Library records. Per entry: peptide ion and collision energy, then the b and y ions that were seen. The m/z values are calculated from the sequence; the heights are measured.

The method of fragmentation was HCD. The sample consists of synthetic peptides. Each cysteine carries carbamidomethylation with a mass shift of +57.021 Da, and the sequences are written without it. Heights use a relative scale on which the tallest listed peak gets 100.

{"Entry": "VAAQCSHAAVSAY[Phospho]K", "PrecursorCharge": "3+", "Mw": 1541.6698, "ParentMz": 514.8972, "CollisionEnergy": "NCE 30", "peak_list": [[147.113, 13, "y1"], [171.113, 40, "b2"], [242.150, 3, "b3"], [390.142, 17, "y2"], [461.180, 6, "y3"], [463.710, 3, "y8 2+"], [548.212, 27, "y4"], [587.242, 24, "y10 2+"], [647.280, 11, "y5"], [686.789, 100, "y12 2+"], [718.317, 22, "y6"], [722.308, 77, "y13 2+"], [789.354, 17, "y7"], [825.367, 11, "b8"], [896.404, 4, "b9"], [926.413, 5, "y8"], [1013.445, 10, "y9"], [1173.476, 5, "y10"]]}

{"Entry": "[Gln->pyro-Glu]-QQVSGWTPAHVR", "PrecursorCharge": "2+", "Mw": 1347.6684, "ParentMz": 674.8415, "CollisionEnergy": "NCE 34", "peak_list": [[175.119, 12, "y1"], [240.098, 40, "b2"], [274.187, 9, "y2"], [339.166, 30, "b3"], [340.696, 4, "y6 2+"], [411.246, 10, "y3"], [426.198, 11, "b4"], [462.246, 3, "y8 2+"], [482.283, 5, "y4"], [483.220, 9, "b5"], [505.762, 8, "y9 2+"], [555.296, 2, "y10 2+"], [579.336, 100, "y5"], [669.299, 5, "b6"], [680.384, 55, "y6"], [770.347, 4, "b7"], [866.463, 17, "y7"], [923.485, 30, "y8"], [1010.517, 36, "y9"], [1109.585, 4, "y10"]]}

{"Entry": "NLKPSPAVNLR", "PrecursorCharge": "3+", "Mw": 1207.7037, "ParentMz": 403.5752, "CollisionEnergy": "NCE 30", "peak_list": [[175.119, 25, "y1"], [228.134, 3, "b2"], [251.161, 2, "y4 2+"], [270.661, 5, "b5 2+"], [288.203, 13, "y2"], [319.187, 9, "b6 2+"], [335.206, 30, "y6 2+"], [356.229, 23, "b3"], [402.246, 78, "y3"], [404.240, 5, "b8 2+"], [453.282, 2, "b4"], [501.314, 100, "y4"], [540.314, 53, "b5"], [572.352, 67, "y5"], [669.404, 31, "y6"], [708.404, 22, "b7"], [756.436, 5, "y7"], [853.489, 4, "y8"]]}

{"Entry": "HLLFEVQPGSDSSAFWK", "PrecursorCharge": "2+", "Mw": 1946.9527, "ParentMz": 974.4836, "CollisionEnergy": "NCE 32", "peak_list": [[147.113, 16, "y1"], [251.150, 100, "b2"], [333.192, 22, "y2"], [364.234, 27, "b3"], [480.261, 12, "y3"], [511.303, 21, "b4"], [541.251, 10, "y10 2+"], [551.298, 8, "y4"], [640.345, 27, "b5"], [725.362, 16, "y6"], [734.857, 6, "b14 2+"], [739.414, 21, "b6"], [792.870, 19, "y14 2+"], [840.389, 10, "y7"], [867.472, 49, "b7"], [905.954, 16, "y16 2+"], [964.525, 13, "b8"], [984.442, 100, "y9"], [1081.495, 91, "y10"], [1209.553, 27, "y11"], [1223.605, 6, "b11"], [1308.622, 18, "y12"], [1437.664, 24, "y13"], [1468.707, 9, "b14"], [1584.733, 11, "y14"], [1615.775, 7, "b15"], [1697.817, 21, "y15"]]}